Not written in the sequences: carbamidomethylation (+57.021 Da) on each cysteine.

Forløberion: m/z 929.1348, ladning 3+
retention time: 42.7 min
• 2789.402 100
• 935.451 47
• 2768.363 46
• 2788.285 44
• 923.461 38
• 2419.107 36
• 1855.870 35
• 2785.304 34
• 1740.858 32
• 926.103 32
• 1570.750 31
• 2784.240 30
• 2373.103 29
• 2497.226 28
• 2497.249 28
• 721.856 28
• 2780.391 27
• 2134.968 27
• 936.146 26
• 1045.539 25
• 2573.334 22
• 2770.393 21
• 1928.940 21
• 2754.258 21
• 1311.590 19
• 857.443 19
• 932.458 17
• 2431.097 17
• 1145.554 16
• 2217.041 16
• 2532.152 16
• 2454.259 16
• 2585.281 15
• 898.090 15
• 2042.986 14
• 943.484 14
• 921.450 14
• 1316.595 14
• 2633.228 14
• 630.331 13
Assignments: y5 = 630.33 | y9 = 1045.54 | y22 = 2585.28 | b12++ = 721.86 | b13 +Q = 1570.75 | b15 +GL = 1740.86 | b16++ +T = 921.45 | b17 +S = 1928.94 | b18 +N = 2042.99 | b22 = 2497.23 | b11-H2O = 1311.59 | parent-NH3+++ = 923.46
Match: SIEHSEKFNQELQGLTSNLNNLNR
Assignment confidence: 0.90
Chemical formula: C117H189N37O42
Matched intensity: 26%
Cleavages seen: 9 of 23
Source protein: Gliding motility protein GldL (gldL, A0A3M7LC09)
Protein positions: 196-219
Precursor neutral mass: 2784.383 Da
Order not shown by the fragments: S1-I2, E3-L12, G14-L15, N20-L22, N23-R24

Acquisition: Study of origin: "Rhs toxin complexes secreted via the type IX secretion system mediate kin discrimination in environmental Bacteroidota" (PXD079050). Sample organism: Chryseobacterium nematophagum. Sample conditions: material: culture supernatant (secreted proteins); genotype: wild type; time: overnight culture; extract: TCA precipitation. The protease used was trypsin. The mass spectrometer used for acquisition was timsTOF HT.